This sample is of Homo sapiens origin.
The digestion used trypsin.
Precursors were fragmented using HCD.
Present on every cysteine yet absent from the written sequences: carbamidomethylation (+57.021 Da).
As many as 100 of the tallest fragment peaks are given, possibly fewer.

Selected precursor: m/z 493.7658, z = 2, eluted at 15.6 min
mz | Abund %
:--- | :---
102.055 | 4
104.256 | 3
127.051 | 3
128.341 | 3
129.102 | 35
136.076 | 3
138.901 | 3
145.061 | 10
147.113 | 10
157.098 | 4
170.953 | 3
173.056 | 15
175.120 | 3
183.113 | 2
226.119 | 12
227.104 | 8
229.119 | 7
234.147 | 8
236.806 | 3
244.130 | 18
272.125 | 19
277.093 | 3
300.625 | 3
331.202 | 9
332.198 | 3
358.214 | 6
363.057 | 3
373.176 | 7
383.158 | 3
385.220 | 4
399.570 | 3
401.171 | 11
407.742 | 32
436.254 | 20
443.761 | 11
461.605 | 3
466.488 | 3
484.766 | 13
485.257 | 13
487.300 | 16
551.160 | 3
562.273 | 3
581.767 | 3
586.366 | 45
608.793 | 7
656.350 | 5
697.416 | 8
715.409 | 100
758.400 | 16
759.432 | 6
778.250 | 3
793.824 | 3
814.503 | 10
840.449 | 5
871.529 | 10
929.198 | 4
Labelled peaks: y1 +K = 147.113, y2 +S = 234.147, y3 +P = 331.202, y4 +R = 487.300, y5 +V = 586.366, y6 +E = 715.409, y6 2+ = 358.214, y7 2+ +V = 407.742, y8 2+ +G = 436.254, b2 +N[+0.9840]G = 173.056, b3 +V = 272.125, b4 +E = 401.171, y1-H2O = 129.102, b4-H2O = 383.158, a2 = 145.061, a3 = 244.130, precursor-H2O 2+ = 484.766, precursor-NH3 2+ = 485.257, internal GV = 157.098, internal VE = 229.119, internal EVR = 385.220, Imm-E = 102.055
Hits:
1. N[+0.9840]GVEVRPSK (99%)
Modified residues: deamidation on N1
Chemical formula: C41H71N13O15
Monoisotopic mass: 985.5193 Da
Protein match: Myosin-binding protein C, fast-type (MYBPC2, Q14324)
Location: 474-482
Observed mass: 985.517 Da
Residues whose order the peaks leave open: none